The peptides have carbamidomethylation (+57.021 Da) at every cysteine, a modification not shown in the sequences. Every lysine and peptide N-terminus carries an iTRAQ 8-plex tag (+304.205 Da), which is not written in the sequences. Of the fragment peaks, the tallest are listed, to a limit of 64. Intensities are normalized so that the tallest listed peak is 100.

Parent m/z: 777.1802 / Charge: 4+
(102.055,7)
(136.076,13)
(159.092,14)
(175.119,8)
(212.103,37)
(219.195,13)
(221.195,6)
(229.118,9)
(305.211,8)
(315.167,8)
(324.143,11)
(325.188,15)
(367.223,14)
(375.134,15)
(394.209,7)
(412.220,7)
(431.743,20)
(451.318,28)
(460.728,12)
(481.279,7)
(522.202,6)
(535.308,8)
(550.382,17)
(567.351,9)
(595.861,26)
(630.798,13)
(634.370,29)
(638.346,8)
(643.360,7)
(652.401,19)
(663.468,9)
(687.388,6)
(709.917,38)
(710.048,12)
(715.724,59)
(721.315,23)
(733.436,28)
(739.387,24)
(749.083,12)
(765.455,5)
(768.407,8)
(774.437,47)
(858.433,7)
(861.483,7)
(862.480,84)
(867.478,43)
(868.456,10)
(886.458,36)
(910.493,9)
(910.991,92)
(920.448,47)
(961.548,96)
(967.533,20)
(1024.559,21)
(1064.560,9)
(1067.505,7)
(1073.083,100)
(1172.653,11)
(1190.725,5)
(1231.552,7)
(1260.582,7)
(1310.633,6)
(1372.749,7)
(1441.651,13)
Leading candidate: ETVVEVPNISWEDIGGLEQVKR
P(correct): 99%
Elemental formula: C124[13C]14H225N35[15N]2O43 | Cleavages seen: 15 of 21 | Protein match: Cell division cycle protein 48 (hCdc48, B5Y3R0) | Protein's organism: Phaeodactylum tricornutum | Observed mass: 3104.692 Da | Residues the ladder does not order: E1-T2, G16-K21
Fragment matches:
- y1, 175.12
- y7 2+, 567.35
- y8, 1190.73
- y8 2+, 595.86
- y9 2+, 652.40
- y10 2+, 709.92
- y11 2+, 774.44
- y12 2+, 867.48
- y13 2+, 910.99
- y14 2+, 967.53
- y15 2+, 1024.56
- y16 2+, 1073.08
- y16 3+, 715.72
- b2, 535.31
- b3, 634.37
- b4, 733.44
- b5, 862.48
- b6, 961.55
- b8, 1172.65
- b10, 1372.75
- y16-NH3 2+, 1064.56
- int PN, 212.10
- int VE, 229.12
- int NIS, 315.17
- int PNI, 325.19
- int PNIS, 412.22
- immonium E, 102.06
- immonium W, 159.09
- whole tag, 305.21

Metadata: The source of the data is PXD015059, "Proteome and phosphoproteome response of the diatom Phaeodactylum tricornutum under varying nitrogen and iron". Sample organism: Phaeodactylum tricornutum. Cleaved with trypsin. The measurements were made on LTQ Orbitrap Velos.